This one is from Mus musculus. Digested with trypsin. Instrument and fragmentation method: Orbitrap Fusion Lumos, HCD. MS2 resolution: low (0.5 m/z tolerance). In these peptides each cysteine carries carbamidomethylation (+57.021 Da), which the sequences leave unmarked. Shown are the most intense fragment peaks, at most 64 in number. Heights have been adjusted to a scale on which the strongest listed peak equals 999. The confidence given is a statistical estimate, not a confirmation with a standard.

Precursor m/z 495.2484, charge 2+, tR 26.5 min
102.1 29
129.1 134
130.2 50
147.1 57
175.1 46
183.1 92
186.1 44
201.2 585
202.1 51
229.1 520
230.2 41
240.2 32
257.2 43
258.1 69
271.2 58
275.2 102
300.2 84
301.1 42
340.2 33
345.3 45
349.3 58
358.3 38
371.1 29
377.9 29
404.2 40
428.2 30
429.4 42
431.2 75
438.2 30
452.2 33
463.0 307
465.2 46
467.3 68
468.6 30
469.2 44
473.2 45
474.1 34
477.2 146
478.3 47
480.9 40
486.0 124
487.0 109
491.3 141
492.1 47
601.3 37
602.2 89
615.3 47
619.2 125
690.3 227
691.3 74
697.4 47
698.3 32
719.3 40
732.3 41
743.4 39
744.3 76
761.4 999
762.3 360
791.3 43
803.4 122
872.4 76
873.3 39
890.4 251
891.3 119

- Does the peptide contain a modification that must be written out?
  No reportable modification.

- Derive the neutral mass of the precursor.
  The calculation (m/z − 1.00728) × 2 returns 988.482 Da.

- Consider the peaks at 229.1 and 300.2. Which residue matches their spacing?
  The match is alanine (A): gap 71.1, residue mass 71.0.

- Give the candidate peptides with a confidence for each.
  {"VEAAQSEQK": "99%"}

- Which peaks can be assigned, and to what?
  y1 +K at 147.1, y2 +Q at 275.2, y3 +E at 404.2, y4 +S at 491.3, y5 +Q at 619.2, y6 +A at 690.3, y7 +A at 761.4, y8 +E at 890.4, b2 +VE at 229.1, b3 +A at 300.2, b4 +A at 371.1, y1-H2O at 129.1, y2-H2O at 257.2, y4-H2O at 473.2, y5-H2O at 601.3, y5-NH3 at 602.2, y7-H2O at 743.4, y8-H2O at 872.4, b7-H2O at 697.4, a2 at 201.2, prec-H2O++ at 486.0, y4 iso1 at 492.1, y6 iso1 at 691.3, y7 iso1 at 762.3, y8 iso1 at 891.3

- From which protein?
  Nuclear cap-binding protein subunit 1 (Ncbp1, Q3UYV9), residues 699 to 707.